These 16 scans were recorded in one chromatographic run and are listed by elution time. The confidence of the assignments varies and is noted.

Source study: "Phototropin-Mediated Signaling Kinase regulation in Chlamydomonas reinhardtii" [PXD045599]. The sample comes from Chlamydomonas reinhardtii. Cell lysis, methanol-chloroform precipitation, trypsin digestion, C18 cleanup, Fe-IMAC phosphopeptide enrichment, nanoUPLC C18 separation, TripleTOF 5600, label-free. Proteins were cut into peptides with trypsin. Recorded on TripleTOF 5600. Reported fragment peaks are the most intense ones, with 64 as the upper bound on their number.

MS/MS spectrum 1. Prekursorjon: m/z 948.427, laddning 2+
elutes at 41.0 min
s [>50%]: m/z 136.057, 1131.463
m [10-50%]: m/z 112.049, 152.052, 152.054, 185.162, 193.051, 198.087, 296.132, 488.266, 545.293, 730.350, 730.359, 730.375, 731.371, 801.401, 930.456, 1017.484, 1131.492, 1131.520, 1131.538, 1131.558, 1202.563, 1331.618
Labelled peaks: 488.27 is y6, 545.29 is y7, 730.36 is y10, 801.40 is y11, 930.46 is y12, 1017.48 is y13, 1131.52 is y15, 1202.56 is y16, 1331.62 is y17, 185.16 is a2
Putative peptide: VLAGGS(ph)EAGGSEAGGAGAGAGGR
ID confidence: 90%
Source protein: glutamate-5-semialdehyde dehydrogenase (CHLRE_03g146527v5, A0A2K3DVH9); Protein positions: 629-651

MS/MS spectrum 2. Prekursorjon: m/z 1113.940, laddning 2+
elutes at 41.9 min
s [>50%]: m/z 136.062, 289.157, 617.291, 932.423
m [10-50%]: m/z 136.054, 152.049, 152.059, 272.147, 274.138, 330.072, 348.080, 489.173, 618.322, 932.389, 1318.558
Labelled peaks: 289.16 is y3, 617.29 is y7, 932.42 is y10, 1318.56 is y14
Putative peptide: TANGDEPS(ph)GDAAEGEEGAAEGGR
ID confidence: 35%
Close rivals: T(ph)ANGDEPSGDAAEGEEGAAEGGR (confidence 20%)

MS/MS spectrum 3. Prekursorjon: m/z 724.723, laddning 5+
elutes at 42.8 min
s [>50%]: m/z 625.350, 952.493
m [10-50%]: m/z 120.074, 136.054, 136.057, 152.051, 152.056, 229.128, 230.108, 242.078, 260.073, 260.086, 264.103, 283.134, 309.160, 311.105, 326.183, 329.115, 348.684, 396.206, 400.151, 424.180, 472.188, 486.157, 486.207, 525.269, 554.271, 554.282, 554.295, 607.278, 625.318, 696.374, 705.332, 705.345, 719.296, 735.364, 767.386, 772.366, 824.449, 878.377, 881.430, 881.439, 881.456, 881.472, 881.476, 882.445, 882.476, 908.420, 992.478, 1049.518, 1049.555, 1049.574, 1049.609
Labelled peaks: 554.28 is y5, 625.32 is y6, 348.68 is y7(2+), 767.39 is y8, 881.43 is y10, 1049.52 is y12, 525.27 is y12(2+), 260.09 is b3, 229.13 is y2-NH3, 242.08 is b3-H2O, 329.12 is b4-H2O, 400.15 is b5-H2O
Putative peptide: SDGSAVAAGHS(ph)PSDVHNSGGSGHGGSAFPAGGAAAGHNAR
ID confidence: 25%
Close rivals: SDGS(ph)AVAAGHSPSDVHNSGGSGHGGSAFPAGGAAAGHNAR (confidence 10%); S(ph)DGSAVAAGHSPSDVHNSGGSGHGGSAFPAGGAAAGHNAR (confidence 5%); SDGSAVAAGHSPS(ph)DVHNSGGSGHGGSAFPAGGAAAGHNAR (confidence 5%)

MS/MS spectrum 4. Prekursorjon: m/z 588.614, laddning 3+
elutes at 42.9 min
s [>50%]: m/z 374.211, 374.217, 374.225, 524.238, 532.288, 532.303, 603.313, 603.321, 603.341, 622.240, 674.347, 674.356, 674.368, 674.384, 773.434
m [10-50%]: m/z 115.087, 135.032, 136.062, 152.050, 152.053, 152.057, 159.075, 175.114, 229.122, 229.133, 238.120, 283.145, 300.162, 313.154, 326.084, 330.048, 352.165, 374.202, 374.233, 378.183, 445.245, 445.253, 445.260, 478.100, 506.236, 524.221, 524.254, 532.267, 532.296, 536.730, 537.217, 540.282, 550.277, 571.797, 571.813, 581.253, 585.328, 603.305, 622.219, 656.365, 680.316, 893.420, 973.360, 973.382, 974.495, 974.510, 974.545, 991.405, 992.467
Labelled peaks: 374.22 is y4, 445.25 is y5, 532.29 is y6, 603.32 is y7, 674.36 is y8, 773.43 is y9, 974.50 is y12, 571.80 is y14(2+), 159.08 is b2, 622.22 is b6, 991.41 is b11, 229.13 is y2-NH3, 300.16 is y3-NH3, 524.25 is b6-H3PO4, 893.42 is b11-H3PO4, 973.38 is b11-H2O, 992.47 is b12-H3PO4
Putative peptide: TGS(ph)PAQPAGGSVAASAGAAR
ID confidence: 75%
Close rivals: T(ph)GSPAQPAGGSVAASAGAAR (confidence 10%)
Source protein: MI domain-containing protein (CHLRE_17g696250v5, A0A2K3CNL9); Protein positions: 1506-1525

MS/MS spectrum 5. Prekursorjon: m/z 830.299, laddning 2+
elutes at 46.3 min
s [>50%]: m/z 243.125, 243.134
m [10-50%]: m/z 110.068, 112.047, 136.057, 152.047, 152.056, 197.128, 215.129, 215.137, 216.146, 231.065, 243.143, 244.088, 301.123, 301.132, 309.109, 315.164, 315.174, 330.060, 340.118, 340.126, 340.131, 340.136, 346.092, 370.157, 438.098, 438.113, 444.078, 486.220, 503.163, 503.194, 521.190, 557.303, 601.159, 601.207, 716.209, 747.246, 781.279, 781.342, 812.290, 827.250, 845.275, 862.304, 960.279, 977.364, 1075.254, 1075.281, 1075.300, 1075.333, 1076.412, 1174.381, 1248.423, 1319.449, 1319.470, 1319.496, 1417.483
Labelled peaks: 438.10 is y3, 601.16 is y4, 960.28 is y7, 1075.28 is y8, 243.13 is b2, 486.22 is b5, 340.13 is y3-H3PO4, 503.19 is y4-H3PO4, 747.25 is y6-H3PO4, 1248.42 is y11-H3PO4, 1319.47 is y12-H3PO4, 215.14 is a2, 110.07 is imm H
Putative peptide: LEAGDVDDEDYHS(ph)D
ID confidence: 99%
Source protein: Uncharacterized protein (CHLRE_10g455500v5, A8I0F0); Protein positions: 371-384

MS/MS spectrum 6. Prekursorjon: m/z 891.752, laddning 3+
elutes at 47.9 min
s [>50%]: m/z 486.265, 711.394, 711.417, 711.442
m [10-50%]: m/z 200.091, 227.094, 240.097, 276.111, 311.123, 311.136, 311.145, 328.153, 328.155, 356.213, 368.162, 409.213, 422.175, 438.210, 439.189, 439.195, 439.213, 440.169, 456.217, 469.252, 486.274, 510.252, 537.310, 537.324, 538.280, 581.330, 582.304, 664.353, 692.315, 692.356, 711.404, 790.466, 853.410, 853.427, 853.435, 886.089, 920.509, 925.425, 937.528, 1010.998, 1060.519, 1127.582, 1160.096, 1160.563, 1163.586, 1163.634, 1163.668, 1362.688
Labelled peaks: 486.27 is y4, 711.42 is y6, 356.21 is y6(2+), 937.53 is y8, 469.25 is y8(2+), 1163.59 is y10, 582.30 is y10(2+), 328.16 is b3, 456.22 is b4, 1060.52 is y20-H3PO4(2+), 240.10 is b2-NH3, 311.14 is b3-NH3, 438.21 is b4-H2O, 439.20 is b4-NH3
Putative peptide: QQAQVTAAEDTAS(ph)EPEPEPKPVDR
ID confidence: 45%
Close rivals: QQAQVT(ph)AAEDTASEPEPEPKPVDR (confidence 25%); QQAQVTAAEDT(ph)ASEPEPEPKPVDR (confidence 20%)
Source protein: Phosphatidate cytidylyltransferase (CHLRE_03g186200v5, A0A2K3DY25); Protein positions: 5-28

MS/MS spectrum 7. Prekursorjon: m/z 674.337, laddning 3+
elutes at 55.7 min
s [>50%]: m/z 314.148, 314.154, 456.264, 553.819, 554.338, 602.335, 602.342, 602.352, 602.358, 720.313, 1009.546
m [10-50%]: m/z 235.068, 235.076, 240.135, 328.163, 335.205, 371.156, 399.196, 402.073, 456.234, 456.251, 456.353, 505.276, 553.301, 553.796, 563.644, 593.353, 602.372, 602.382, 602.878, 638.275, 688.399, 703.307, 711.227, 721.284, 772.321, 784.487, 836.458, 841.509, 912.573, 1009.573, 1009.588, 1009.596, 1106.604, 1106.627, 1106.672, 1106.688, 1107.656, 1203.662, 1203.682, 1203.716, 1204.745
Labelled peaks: 456.25 is y4, 1009.57 is y10, 1106.63 is y11, 553.82 is y11(2+), 1203.68 is y12, 602.34 is y12(2+), 688.40 is y14(2+), 235.08 is b2, 402.07 is b3, 720.31 is b7-H3PO4
Putative peptide: SM(ox)S(ph)PFTAPPPAGTVKPPSR
ID confidence: 75%
Close rivals: SM(ox)SPFT(ph)APPPAGTVKPPSR (confidence 10%); S(ph)M(ox)SPFTAPPPAGTVKPPSR (confidence 5%)

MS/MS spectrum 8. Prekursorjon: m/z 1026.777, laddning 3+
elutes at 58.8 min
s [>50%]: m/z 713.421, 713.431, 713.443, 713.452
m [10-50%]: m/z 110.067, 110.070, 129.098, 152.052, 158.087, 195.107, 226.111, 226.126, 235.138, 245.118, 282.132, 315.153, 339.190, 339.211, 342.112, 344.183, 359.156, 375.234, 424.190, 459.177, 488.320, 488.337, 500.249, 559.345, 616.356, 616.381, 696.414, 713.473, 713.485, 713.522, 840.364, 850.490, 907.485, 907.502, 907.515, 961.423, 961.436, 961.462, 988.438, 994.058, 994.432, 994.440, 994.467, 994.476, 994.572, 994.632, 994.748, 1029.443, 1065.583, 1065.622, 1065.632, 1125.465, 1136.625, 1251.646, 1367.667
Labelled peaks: 375.23 is y3, 488.32 is y4, 616.38 is y6, 713.43 is y7, 850.49 is y8, 907.52 is y9, 1065.58 is y11, 1136.63 is y12, 1251.65 is y13, 500.25 is b6, 696.41 is y7-NH3, 359.16 is internal-KDD, 110.07 is imm H
Putative peptide: DKGGAAKDDES(ph)S(ph)YVEDDAASGHPGALLSR
ID confidence: 40%
Close rivals: DKGGAAKDDESS(ph)Y(ph)VEDDAASGHPGALLSR (confidence 25%); DKGGAAKDDES(ph)SY(ph)VEDDAASGHPGALLSR (confidence 25%)
Source protein: Uncharacterized protein (CHLRE_06g300550v5, A0A2K3DQY7); Protein positions: 616-644

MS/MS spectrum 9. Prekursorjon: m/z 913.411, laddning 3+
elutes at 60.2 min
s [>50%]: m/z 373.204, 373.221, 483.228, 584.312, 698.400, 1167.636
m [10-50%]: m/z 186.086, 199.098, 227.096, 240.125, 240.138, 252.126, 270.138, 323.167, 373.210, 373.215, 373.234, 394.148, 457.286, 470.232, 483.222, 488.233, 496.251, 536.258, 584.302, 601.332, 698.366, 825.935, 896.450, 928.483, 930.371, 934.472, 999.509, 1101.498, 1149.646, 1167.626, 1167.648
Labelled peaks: 373.21 is y3, 488.23 is y4, 698.37 is y6, 999.51 is y9, 584.30 is y11(2+), 186.09 is b3, 496.25 is b7, 470.23 is y4-H2O
Putative peptide: GGAAPAAAGDASGST(ph)PAT(ph)PAATEPLDPEK
ID confidence: 30%
Close rivals: GGAAPAAAGDAS(ph)GST(ph)PATPAATEPLDPEK (confidence 10%); GGAAPAAAGDASGS(ph)T(ph)PATPAATEPLDPEK (confidence 10%); GGAAPAAAGDASGS(ph)TPAT(ph)PAATEPLDPEK (confidence 10%)

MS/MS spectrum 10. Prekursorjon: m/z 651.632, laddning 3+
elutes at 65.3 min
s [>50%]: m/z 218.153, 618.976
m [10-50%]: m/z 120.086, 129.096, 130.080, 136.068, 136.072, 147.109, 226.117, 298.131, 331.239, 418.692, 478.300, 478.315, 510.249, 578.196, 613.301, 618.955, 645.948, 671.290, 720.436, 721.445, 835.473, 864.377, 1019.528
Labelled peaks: 218.15 is y2, 331.24 is y3, 478.30 is y4, 720.44 is y6, 835.47 is y7, 418.69 is b7(2+), 1019.53 is y9-H3PO4, 510.25 is y9-H3PO4(2+), 618.96 is precursor-H3PO4(3+), 645.95 is precursor-NH3(3+)
Putative peptide: KADKDYDDS(ph)DLEFLAK
ID confidence: 70%
Close rivals: KADKDY(ph)DDSDLEFLAK (confidence 20%)
Source protein: Translation machinery associated TMA7 (CHLRE_10g438600v5, A0A2K3DAC3); Protein positions: 17-32

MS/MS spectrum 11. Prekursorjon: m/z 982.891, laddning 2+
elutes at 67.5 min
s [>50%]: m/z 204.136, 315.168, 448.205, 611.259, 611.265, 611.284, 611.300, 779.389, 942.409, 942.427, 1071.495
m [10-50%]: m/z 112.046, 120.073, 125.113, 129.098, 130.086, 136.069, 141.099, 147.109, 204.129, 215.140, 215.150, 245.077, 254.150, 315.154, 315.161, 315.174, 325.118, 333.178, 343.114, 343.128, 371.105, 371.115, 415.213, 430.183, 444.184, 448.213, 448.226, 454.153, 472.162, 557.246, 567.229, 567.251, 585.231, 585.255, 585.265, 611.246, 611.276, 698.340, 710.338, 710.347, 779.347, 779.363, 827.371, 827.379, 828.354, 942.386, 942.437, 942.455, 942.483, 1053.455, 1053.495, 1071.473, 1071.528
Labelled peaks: 204.14 is y2, 333.18 is y3, 448.21 is y4, 611.27 is y5, 710.34 is y6, 585.23 is y9(2+), 215.14 is b2, 130.09 is y1-NH3, 315.17 is y3-H2O, 779.36 is y7-H3PO4, 942.43 is y8-H3PO4, 1071.47 is y9-H3PO4, 254.15 is b3-H2O, 585.26 is b6-H3PO4, 698.34 is b7-H3PO4, 827.38 is b8-H3PO4
Putative peptide: LTGDS(ph)ELEYS(ph)VYDEGK
ID confidence: 90%
Close rivals: LT(ph)GDSELEYS(ph)VYDEGK (confidence 5%)
Source protein: Bacterial surface antigen (D15) domain-containing protein (CHLRE_03g175200v5, A8IE32); Protein positions: 335-350

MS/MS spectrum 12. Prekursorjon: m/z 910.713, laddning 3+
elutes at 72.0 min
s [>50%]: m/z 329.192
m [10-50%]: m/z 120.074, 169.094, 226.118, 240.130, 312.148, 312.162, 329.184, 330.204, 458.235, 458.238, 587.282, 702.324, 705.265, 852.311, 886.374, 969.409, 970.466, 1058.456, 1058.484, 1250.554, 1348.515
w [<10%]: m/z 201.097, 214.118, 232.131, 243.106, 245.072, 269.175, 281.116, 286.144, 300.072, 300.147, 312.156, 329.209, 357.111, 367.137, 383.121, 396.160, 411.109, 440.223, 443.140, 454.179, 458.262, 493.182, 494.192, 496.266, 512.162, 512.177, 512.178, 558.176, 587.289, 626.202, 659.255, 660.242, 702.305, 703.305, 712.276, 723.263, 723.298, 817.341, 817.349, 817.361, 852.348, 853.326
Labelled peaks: 329.19 is y3, 458.24 is y4, 587.28 is y5, 702.31 is y6, 817.34 is y7, 1348.52 is b13, 312.16 is y3-NH3, 440.22 is y4-H2O, 1058.46 is y10-H3PO4, 660.24 is b7-H2O, 443.14 is internal-PDDD
Putative peptide: LGEPGS(ph)GPDDDEVLLAT(ph)SDDEEPGR
ID confidence: 40%
Close rivals: LGEPGS(ph)GPDDDEVLLATS(ph)DDEEPGR (confidence 30%); LGEPGSGPDDDEVLLAT(ph)S(ph)DDEEPGR (confidence 15%)
Source protein: Uncharacterized protein (CHLRE_12g484150v5, A0A2K3D1N3); Protein positions: 643-667

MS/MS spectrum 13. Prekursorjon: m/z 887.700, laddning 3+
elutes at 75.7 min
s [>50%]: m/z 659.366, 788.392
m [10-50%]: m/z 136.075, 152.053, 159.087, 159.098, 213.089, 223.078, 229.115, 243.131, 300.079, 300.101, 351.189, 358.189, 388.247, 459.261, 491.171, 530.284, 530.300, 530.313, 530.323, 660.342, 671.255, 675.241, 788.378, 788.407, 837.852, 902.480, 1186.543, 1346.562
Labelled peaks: 159.10 is y3(2+), 459.26 is y5, 530.30 is y6, 788.39 is y8, 671.26 is b7-H2O, 136.08 is imm Y
Putative peptide: GGWSDGEGNGAPDY(ph)DSDIEEAAAAAR
ID confidence: 25%
Close rivals: GGWSDGEGNGAPDYDS(ph)DIEEAAAAAR (confidence 25%); GGWS(ph)DGEGNGAPDYDSDIEEAAAAAR (confidence 5%)

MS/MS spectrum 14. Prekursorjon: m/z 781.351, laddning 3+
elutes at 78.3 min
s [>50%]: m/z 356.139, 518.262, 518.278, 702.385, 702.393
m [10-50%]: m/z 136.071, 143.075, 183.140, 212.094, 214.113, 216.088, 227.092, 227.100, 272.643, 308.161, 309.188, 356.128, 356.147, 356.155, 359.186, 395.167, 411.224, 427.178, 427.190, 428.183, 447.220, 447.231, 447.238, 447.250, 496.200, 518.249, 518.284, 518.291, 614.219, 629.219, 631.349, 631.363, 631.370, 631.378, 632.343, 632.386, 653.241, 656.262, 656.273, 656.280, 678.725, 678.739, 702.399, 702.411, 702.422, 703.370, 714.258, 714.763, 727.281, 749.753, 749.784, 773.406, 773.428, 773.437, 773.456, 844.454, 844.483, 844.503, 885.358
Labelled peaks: 447.23 is y4, 518.26 is y5, 631.35 is y6, 702.39 is y7, 773.43 is y8, 844.45 is y9
Putative peptide: AASS(ph)M(ox)DLDNPEEAAAAALAANSR
ID confidence: 50%
Close rivals: AAS(ph)SM(ox)DLDNPEEAAAAALAANSR (confidence 40%)
Source protein: Uncharacterized protein (CHLRE_12g530850v5, A0A2K3D4T2); Protein positions: 243-265

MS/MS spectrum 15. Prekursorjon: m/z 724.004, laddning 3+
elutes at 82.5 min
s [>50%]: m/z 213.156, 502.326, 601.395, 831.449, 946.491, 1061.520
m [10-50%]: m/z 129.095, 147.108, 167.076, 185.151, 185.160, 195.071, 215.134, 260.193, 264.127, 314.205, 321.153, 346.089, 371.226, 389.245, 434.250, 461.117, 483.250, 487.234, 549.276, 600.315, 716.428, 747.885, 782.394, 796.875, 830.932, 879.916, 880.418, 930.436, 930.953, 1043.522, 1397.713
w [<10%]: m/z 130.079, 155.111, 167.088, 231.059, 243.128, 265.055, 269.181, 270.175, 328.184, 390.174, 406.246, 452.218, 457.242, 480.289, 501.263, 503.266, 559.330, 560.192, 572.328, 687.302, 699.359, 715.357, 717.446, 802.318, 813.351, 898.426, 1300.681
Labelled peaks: 260.19 is y2, 389.25 is y3, 502.33 is y4, 601.40 is y5, 716.43 is y6, 831.45 is y7, 946.49 is y8, 1061.52 is y9, 796.88 is y14(2+), 213.16 is b2, 314.21 is b3, 371.23 is y3-H2O, 1397.71 is y13-H3PO4, 699.36 is y13-H3PO4(2+), 747.89 is y14-H3PO4(2+), 879.92 is y16-H3PO4(2+), 930.44 is y17-H3PO4(2+), 480.29 is b5-H3PO4, 898.43 is b9-H3PO4, 346.09 is internal-DDD, 461.12 is internal-DDDD, 880.42 is y16-H3PO4(2+) 13C
Putative peptide: VLTPS(ph)PPGS(ph)IDDDDVLELK
ID confidence: 90%
Close rivals: VLT(ph)PSPPGS(ph)IDDDDVLELK (confidence 10%)
Source protein: Phosphofructokinase domain-containing protein (CHLRE_06g262900v5, A8HX70); Protein positions: 73-91

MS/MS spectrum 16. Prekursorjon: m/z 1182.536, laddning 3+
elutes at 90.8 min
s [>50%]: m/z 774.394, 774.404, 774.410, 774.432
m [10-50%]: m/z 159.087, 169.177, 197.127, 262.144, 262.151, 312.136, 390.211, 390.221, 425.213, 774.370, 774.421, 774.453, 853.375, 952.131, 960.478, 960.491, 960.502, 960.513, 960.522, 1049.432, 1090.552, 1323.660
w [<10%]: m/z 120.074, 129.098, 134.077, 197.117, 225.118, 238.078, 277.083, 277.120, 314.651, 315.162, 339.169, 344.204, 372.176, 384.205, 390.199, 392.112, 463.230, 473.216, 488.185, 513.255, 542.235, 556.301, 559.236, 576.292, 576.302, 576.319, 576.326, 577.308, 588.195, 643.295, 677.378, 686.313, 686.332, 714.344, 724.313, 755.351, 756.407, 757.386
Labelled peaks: 262.15 is y2, 390.21 is y3, 576.29 is y4, 339.17 is y5(2+), 774.39 is y6, 960.48 is y7, 315.16 is b4, 556.30 is b6, 425.21 is b5-H2O, 686.31 is b7-NH3
Putative peptide: LGGSQLM(ox)EDGNSYAPVFASSDS(ph)FEWPTWQSR
ID confidence: 40%
Close rivals: LGGSQLM(ox)EDGNSYAPVFASS(ph)DSFEWPTWQSR (confidence 20%); LGGSQLM(ox)EDGNSYAPVFAS(ph)SDSFEWPTWQSR (confidence 20%); LGGSQLM(ox)EDGNSY(ph)APVFASSDSFEWPTWQSR (confidence 5%)